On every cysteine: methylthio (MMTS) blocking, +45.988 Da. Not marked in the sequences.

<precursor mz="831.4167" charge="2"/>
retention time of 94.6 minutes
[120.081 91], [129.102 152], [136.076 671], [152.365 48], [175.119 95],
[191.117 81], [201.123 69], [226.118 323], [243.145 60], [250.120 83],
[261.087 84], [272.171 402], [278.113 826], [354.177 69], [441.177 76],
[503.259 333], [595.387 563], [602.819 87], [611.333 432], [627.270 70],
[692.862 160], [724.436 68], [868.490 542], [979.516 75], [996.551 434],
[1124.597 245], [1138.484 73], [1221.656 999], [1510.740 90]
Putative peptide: YNYPQQGSEPLLPR
ID confidence: confident
Modified residues: none | Calculated mass: 1660.8209 Da | Share of listed intensity explained: 86% | Protein: mRNA transport regulator MTR10 (MTR10, Q99189) | Position in protein: 643-656 | Organism: Saccharomyces cerevisiae
Labelled peaks: 136.076 (imm. Y), 175.119 (y1), 226.118 (internal PQ), 250.120 (a2), 261.087 (b2-NH3), 272.171 (y2), 278.113 (b2), 354.177 (internal PQQ), 441.177 (b3), 595.387 (y5), 602.819 (y11-NH3^2+), 611.333 (y11^2+), 627.270 (internal PQQGSE), 692.862 (y12^2+), 724.436 (y6), 868.490 (y8), 979.516 (y9-NH3), 996.551 (y9), 1124.597 (y10), 1221.656 (y11)

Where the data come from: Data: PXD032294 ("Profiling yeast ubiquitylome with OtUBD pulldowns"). Source organism: Saccharomyces cerevisiae. Yeast grown in YPD to mid-log phase and lysed by cryogrinding with NEM. Lysate was native or urea-denatured, then pulled down with OtUBD or control resin and eluted with glycine pH 2.5. Proteins were MMTS-alkylated, trypsin-digested and analysed by LC-MS/MS on a Q Exactive. Recorded for this sample: material: whole cell lysate, affinity pulldown eluate; medium: YPD; time: mid-exponential phase. The digest was prepared with trypsin. Mass spectrometer used: Q Exactive.